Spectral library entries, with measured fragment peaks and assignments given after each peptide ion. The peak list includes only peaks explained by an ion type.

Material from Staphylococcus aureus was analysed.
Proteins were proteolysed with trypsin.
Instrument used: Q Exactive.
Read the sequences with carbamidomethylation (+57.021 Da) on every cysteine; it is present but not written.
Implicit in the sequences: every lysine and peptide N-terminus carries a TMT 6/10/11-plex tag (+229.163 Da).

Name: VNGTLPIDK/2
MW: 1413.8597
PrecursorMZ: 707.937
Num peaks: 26
187.144 16 int. TL-CO
215.139 7 int. TL
230.170 100 cleaved tag
301.244 26 a1
329.239 32 b1
376.276 81 y1
415.287 3 a2
443.282 17 b2
491.302 17 y2
500.303 8 b3
573.356 13 a4
583.341 4 b4-H2O
601.351 45 b4
604.387 4 y3
686.440 14 a5
696.425 7 b5-H2O
701.440 87 y4
714.434 46 b5
811.489 3 b6
814.524 12 y5
915.573 4 y6
924.571 7 b7
972.592 9 y7
1039.598 31 b8
1069.608 4 y8-NH3
1086.636 23 y8
Certainty: 99%

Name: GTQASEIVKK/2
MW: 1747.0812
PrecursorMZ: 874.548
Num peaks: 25
230.170 100 cleaved tag
259.197 4 a1
287.192 14 b1
360.244 9 a2
376.276 36 y1
388.240 17 b2
488.304 9 a3
516.298 27 b3
559.341 8 a4
587.336 19 b4
674.368 11 b5
733.534 34 y2
803.409 28 b6
832.602 21 y3
865.544 6 precursor-H2O^2
916.493 20 b7
945.687 16 y4
1015.562 16 b8
1074.736 5 y5
1161.761 17 y6
1232.799 11 y7
1344.826 8 a9
1360.854 5 y8
1372.822 18 b9
1461.897 4 y9
Certainty: 99%

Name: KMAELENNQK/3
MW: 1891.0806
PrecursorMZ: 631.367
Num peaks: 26
230.170 81 cleaved tag
376.276 49 y1
487.307 9 y2-NH3
504.335 19 y2
559.433 9 a1
587.428 18 b1
618.378 19 y3
625.364 10 precursor-H2O^3
690.473 11 a2
715.393 7 y4-NH3
718.468 18 b2
732.420 25 y4
761.511 13 a3
789.506 25 b3
890.553 35 a4
918.548 100 b4
974.547 10 y6
1003.637 19 a5
1031.633 35 b5
1132.679 18 a6
1160.675 42 b6
1174.627 4 y8
1274.718 27 b7
1305.667 4 y9
1388.760 15 b8
1516.818 5 b9
Certainty: 99%

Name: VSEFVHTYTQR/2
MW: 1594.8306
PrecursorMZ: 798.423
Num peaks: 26
101.071 9 immonium Q
102.055 5 immonium E
110.071 43 immonium H
112.087 5 immonium R-NH3
136.075 5 immonium Y
175.119 29 y1
230.170 100 cleaved tag
239.114 6 int. HT
301.243 23 a1
303.177 5 y2
329.238 24 b1
404.225 4 y3
416.271 8 b2
517.318 6 a3
545.313 21 b3
567.288 5 y4
668.336 8 y5
692.381 21 b4
763.455 5 a5
791.449 27 b5
805.392 11 y6
904.461 5 y7
928.509 15 b6
1011.545 10 b7-H2O
1267.606 12 y10
1403.722 9 b10-H2O
Certainty: 99%